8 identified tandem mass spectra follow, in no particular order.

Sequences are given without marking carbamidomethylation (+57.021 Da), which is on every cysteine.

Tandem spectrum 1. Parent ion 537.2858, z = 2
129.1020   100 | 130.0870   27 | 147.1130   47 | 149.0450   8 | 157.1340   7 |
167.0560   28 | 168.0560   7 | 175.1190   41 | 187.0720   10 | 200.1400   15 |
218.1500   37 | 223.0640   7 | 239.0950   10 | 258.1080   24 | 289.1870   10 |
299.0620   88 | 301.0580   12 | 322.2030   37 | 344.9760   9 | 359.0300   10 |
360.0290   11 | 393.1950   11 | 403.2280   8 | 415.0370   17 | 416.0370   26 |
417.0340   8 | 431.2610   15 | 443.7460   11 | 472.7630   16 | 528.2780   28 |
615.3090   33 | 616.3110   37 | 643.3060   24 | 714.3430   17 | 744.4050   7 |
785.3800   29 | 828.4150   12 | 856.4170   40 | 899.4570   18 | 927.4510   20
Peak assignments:
- 147.1130: y1 +K
- 218.1500: y2 +A
- 289.1870: y3 +A
- 431.2610: y5 +AA
- 472.7630: y9++
- 528.2780: b4
- 643.3060: b5 +D
- 714.3430: b6 +A
- 785.3800: b7 +A
- 393.1950: b7++
- 856.4170: b8 +A
- 927.4510: b9 +A
- 129.1020: y1-H2O
- 130.0870: y1-NH3
- 200.1400: y2-H2O
- 615.3090: a5
- 899.4570: a9
- 258.1080: int. DAA
Candidate: ERIEDAAAAK
Probability: 99%
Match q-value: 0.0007
Protein: Co-chaperone protein HscB homolog (hscB, Q2SXE1)
Precursor neutral mass: 1072.557 Da

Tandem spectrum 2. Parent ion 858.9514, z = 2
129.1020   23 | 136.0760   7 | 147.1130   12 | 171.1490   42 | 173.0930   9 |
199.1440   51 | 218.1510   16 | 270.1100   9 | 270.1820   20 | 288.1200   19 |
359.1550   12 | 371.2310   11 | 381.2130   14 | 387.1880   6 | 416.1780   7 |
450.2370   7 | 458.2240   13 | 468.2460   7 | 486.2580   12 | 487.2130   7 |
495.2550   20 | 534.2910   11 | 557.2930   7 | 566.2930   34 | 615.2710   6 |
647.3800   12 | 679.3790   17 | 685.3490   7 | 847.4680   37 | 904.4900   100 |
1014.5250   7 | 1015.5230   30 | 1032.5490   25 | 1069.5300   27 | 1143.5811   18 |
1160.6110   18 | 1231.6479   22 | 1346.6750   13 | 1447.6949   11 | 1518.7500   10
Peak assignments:
- 147.1130: y1 +K
- 218.1510: y2 +A
- 381.2130: y3 +Y
- 495.2550: y4 +N
- 566.2930: y5 +A
- 679.3790: y6 +L
- 847.4680: y8 +PA
- 904.4900: y9 +G
- 1032.5490: y10 +Q
- 1160.6110: y11 +Q
- 1231.6479: y12 +A
- 1346.6750: y13 +D
- 1518.7500: y15 +AT
- 199.1440: b2 +VV
- 270.1820: b3 +A
- 371.2310: b4 +T
- 486.2580: b5 +D
- 557.2930: b6 +A
- 685.3490: b7 +Q
- 129.1020: y1-H2O
- 1015.5230: y10-NH3
- 1143.5811: y11-NH3
- 468.2460: b5-H2O
- 171.1490: a2
- 173.0930: int. AT
- 270.1100: int. ATD-H2O
- 288.1200: int. ATD
- 359.1550: int. ATDA
- 387.1880: int. VATD
- 416.1780: int. TDAQ
- 136.0760: imm Y
Candidate: VVATDAQQGPALANYAK
Probability: 99%
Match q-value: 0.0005
Protein: Periplasmic binding family protein (C7S16_4542, A0AAW9CP59)
Precursor neutral mass: 1715.888 Da

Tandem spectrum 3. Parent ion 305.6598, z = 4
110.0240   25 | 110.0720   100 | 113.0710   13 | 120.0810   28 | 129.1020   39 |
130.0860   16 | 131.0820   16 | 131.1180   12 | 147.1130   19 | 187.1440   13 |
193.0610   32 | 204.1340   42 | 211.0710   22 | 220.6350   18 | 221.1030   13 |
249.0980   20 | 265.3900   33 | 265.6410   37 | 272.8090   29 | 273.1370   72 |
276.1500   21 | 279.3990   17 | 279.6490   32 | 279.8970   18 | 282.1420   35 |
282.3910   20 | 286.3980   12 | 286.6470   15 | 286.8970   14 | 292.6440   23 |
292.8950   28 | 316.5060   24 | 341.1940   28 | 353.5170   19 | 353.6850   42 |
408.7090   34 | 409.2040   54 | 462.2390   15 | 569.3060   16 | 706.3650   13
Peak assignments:
- 147.1130: y1 +K
- 204.1340: y2 +G
- 341.1940: y3 +H
- 220.6350: y4++ +V
- 569.3060: y5 +E
- 706.3650: y6 +H
- 353.6850: y6++
- 316.5060: y8+++ +LQ
- 129.1020: y1-H2O
- 130.0860: y1-NH3
- 276.1500: y5-H2O++
- 408.7090: y7-H2O++
- 409.2040: y7-NH3++
- 110.0720: imm H
Candidate: NGTLQHEVHGK
Probability: 99%
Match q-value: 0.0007
Protein: Small ribosomal subunit protein uS5 (rpsE, Q2SU44)
Precursor neutral mass: 1218.610 Da

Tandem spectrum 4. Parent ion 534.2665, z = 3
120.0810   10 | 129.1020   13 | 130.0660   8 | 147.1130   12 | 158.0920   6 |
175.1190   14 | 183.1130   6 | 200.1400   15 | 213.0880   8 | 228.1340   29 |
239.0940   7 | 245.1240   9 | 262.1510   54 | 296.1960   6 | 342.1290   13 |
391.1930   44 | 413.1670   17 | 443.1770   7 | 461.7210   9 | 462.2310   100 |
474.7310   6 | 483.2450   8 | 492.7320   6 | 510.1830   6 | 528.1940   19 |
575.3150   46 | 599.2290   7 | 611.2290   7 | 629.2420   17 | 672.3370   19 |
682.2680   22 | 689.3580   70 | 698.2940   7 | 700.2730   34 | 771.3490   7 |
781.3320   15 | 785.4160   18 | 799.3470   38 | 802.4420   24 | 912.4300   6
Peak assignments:
- 175.1190: y1 +R
- 262.1510: y2 +S
- 391.1930: y3 +E
- 462.2310: y4 +A
- 575.3150: y5 +L
- 689.3580: y6 +N
- 802.4420: y7 +L
- 443.1770: b4
- 629.2420: b6 +AD
- 700.2730: b7 +A
- 799.3470: b8 +V
- 912.4300: b9 +L
- 158.0920: y1-NH3
- 245.1240: y2-NH3
- 672.3370: y6-NH3
- 785.4160: y7-NH3
- 611.2290: b6-H2O
- 682.2680: b7-H2O
- 781.3320: b8-H2O
- 771.3490: a8
- 200.1400: int. LN-CO
- 213.0880: int. PD
- 228.1340: int. LN
- 342.1290: int. PDE
- 413.1670: int. PDEA
- 528.1940: int. PDEAD
- 599.2290: int. PDEADA
Candidate: TPDEADAVLNLAESR
Probability: 99%
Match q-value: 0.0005
Protein: LPS-assembly lipoprotein LptE (lptE, A0AAW9D1M5)
Precursor neutral mass: 1599.778 Da

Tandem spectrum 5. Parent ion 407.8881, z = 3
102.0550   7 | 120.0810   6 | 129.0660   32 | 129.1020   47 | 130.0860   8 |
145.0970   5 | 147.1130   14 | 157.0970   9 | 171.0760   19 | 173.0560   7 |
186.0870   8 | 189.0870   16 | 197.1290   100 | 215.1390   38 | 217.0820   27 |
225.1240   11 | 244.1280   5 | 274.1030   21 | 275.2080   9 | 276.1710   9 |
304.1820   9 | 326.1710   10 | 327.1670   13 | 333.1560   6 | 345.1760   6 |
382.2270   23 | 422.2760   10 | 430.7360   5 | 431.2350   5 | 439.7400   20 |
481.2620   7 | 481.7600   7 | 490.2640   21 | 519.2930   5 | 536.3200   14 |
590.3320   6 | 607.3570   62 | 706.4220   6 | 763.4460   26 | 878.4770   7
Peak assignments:
- 147.1130: y1 +K
- 275.2080: y2 +K
- 422.2760: y3 +F
- 536.3200: y4 +N
- 607.3570: y5 +A
- 304.1820: y5++
- 706.4220: y6 +V
- 763.4460: y7 +G
- 382.2270: y7++
- 878.4770: y8 +D
- 439.7400: y8++
- 490.2640: y9++ +T
- 129.1020: y1-H2O
- 130.0860: y1-NH3
- 519.2930: y4-NH3
- 590.3320: y5-NH3
- 430.7360: y8-H2O++
- 481.2620: y9-H2O++
- 225.1240: b2-H2O
- 326.1710: b3-H2O
- 102.0550: a1
- 215.1390: a2
- 157.0970: int. GV
- 173.0560: int. DG
- 186.0870: int. AN
- 189.0870: int. TD-CO
- 217.0820: int. TD
- 274.1030: int. TDG
- 276.1710: int. FK
- 333.1560: int. ANF
- 120.0810: imm F
- 431.2350: y8-H2O++ 13C
- 481.7600: y9-H2O++ 13C
Candidate: EITDGVANFKK
Probability: 99%
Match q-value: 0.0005
Protein: Inorganic pyrophosphatase (ppa, A0AAW9D400)
Precursor neutral mass: 1220.642 Da

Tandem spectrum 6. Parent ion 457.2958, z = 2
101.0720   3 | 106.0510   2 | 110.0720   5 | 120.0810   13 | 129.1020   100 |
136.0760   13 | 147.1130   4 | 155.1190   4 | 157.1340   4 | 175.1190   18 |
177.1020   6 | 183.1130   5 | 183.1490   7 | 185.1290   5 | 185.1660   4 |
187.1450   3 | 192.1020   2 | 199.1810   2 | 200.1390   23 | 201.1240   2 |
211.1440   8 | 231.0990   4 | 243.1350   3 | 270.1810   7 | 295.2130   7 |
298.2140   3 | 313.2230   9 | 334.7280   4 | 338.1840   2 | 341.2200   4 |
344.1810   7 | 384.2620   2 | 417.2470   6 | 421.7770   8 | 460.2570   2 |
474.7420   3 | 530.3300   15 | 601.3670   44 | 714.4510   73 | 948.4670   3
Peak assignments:
- 175.1190: y1 +R
- 417.2470: y3 +IE
- 530.3300: y4 +L
- 601.3670: y5 +A
- 714.4510: y6 +L
- 421.7770: y7++ +K
- 200.1390: b2 +AK
- 313.2230: b3 +L
- 384.2620: b4 +A
- 183.1130: b2-NH3
- 295.2130: b3-H2O
- 157.1340: int. LA-CO
- 185.1290: int. LA
- 243.1350: int. IE
- 298.2140: int. LAL
Candidate: AKLALIER
Probability: 99%
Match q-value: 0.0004
Protein: Small ribosomal subunit protein uS14 (rpsN, Q2SU40)
Precursor neutral mass: 912.577 Da

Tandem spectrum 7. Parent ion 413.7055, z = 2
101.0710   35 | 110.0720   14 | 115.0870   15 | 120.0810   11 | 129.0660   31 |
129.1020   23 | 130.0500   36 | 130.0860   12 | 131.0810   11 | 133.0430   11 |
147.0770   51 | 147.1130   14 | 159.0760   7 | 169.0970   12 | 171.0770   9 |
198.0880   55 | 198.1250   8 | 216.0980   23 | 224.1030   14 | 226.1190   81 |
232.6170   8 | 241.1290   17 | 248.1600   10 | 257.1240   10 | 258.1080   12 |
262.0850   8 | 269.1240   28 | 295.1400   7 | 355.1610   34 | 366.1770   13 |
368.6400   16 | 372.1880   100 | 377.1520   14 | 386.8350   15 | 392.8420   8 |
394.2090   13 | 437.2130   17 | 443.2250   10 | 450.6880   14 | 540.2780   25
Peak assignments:
- 147.0770: y1 +Q
- 372.1880: y3 +PQ
- 443.2250: y4 +A
- 540.2780: y5 +P
- 129.0660: b2 +GA
- 216.0980: b3 +S
- 130.0500: y1-NH3
- 257.1240: y2-H2O
- 258.1080: y2-NH3
- 355.1610: y3-NH3
- 198.0880: b3-H2O
- 269.1240: b4-H2O
- 366.1770: b5-H2O
- 437.2130: b6-H2O
- 101.0710: a2
- 131.0810: int. AS-CO
- 159.0760: int. AS
- 169.0970: int. AP
- 198.1250: int. PQ-CO
- 226.1190: int. PQ
- 394.2090: int. PAPQ
Candidate: GASAPAPQQ
Probability: 99%
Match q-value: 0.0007
Protein: LTXXQ motif family protein (C7S16_2500, A0AAW9CZ55)
Precursor neutral mass: 825.396 Da

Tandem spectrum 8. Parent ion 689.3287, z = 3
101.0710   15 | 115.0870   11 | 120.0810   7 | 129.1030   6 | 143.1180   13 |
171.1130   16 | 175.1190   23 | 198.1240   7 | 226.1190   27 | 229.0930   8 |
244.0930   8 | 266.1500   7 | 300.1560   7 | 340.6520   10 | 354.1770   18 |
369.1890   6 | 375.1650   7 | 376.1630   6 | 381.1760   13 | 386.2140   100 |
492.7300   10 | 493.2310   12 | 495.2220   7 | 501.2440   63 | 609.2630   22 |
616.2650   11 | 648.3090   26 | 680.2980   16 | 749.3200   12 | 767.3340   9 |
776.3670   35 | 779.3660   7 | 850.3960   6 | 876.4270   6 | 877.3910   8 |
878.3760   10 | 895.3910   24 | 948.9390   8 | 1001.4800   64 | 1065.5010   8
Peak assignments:
- 175.1190: y1 +R
- 386.2140: y3 +PN
- 501.2440: y4 +D
- 648.3090: y5 +F
- 776.3670: y6 +Q
- 1001.4800: y8 +PQ
- 171.1130: b2 +VA
- 779.3660: b8
- 850.3960: b9 +A
- 1065.5010: b11 +SQ
- 369.1890: y3-NH3
- 492.7300: y8-NH3++
- 143.1180: a2
- 198.1240: int. QP-CO
- 226.1190: int. QP
- 229.0930: int. NN
- 266.1500: int. APP
- 354.1770: int. QPQ
- 381.1760: int. PPAD
- 495.2220: int. PPADN
- 609.2630: int. PPADNN
- 101.0710: imm Q
- 120.0810: imm F
- 493.2310: y8-NH3++ 13C
Candidate: VAPPADNNASQPQQFDPNR
Probability: 99%
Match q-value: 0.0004
Protein: Sporulation related domain protein (C7S16_3148, A0AAW9CWW9)
Precursor neutral mass: 2064.964 Da

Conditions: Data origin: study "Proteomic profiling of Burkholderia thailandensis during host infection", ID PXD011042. The study's record names Homo sapiens and Burkholderia thailandensis. The study applies BONCAT labelling (azidonorleucine incorporated through an engineered methionyl-tRNA synthetase, then biotin click chemistry and streptavidin enrichment) to Burkholderia thailandensis. It profiles the bacterial proteome during infection of A549 human lung epithelial cells and compares it with bacterial monoculture in LB. Input lysates and enriched eluates were analysed, with three biological replicates per condition for the quantitative comparison. Digestion of the proteins employed trypsin. The peptides were measured on Q Exactive.